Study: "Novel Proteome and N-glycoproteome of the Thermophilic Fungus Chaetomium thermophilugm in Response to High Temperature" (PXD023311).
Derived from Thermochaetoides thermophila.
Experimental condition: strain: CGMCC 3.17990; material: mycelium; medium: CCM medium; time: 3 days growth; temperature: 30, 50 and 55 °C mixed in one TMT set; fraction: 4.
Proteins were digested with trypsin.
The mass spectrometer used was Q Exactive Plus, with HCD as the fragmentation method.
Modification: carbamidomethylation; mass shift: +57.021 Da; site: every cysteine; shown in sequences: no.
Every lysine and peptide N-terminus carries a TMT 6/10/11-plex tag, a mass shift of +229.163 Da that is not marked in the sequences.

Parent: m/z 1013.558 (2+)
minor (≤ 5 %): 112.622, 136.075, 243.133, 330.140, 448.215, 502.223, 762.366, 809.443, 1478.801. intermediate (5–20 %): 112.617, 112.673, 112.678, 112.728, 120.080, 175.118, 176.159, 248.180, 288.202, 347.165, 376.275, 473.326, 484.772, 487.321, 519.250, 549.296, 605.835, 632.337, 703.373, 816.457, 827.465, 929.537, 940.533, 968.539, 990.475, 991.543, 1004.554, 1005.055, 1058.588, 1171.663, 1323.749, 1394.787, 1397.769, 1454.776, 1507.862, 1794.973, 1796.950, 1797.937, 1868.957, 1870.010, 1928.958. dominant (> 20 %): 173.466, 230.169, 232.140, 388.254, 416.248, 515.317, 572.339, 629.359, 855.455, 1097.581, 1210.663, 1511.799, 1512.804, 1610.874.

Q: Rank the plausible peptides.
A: WVGGPEIELIAIATN(+0.98)GR
Assignment confidence: 0.99

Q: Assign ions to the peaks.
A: [(416.248, "b1"), (230.169, "tag ion"), (232.140, "y2"), (1512.804, "y15 13C"), (515.317, "b2"), (1511.799, "y15"), (1097.581, "b8"), (1610.874, "y16"), (572.339, "b3"), (388.254, "a1"), (629.359, "b4"), (855.455, "b6"), (1210.663, "b9"), (1323.749, "b10"), (1454.776, "y14"), (1005.055, "prec-NH3²⁺"), (1397.769, "y13"), (703.373, "y7"), (1171.663, "y11"), (519.250, "y5"), (929.537, "y9"), (968.539, "b7"), (487.321, "a2"), (1394.787, "b11"), (1058.588, "y10"), (1004.554, "prec-H2O²⁺"), (816.457, "y8"), (632.337, "y6"), (175.118, "y1"), (1507.862, "b12"), (347.165, "y3"), (827.465, "a6"), (1794.973, "b15"), (448.215, "y4"), (243.133, "internal EI"), (502.223, "y5-NH3"), (330.140, "y3-NH3")]

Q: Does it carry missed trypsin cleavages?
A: It has none.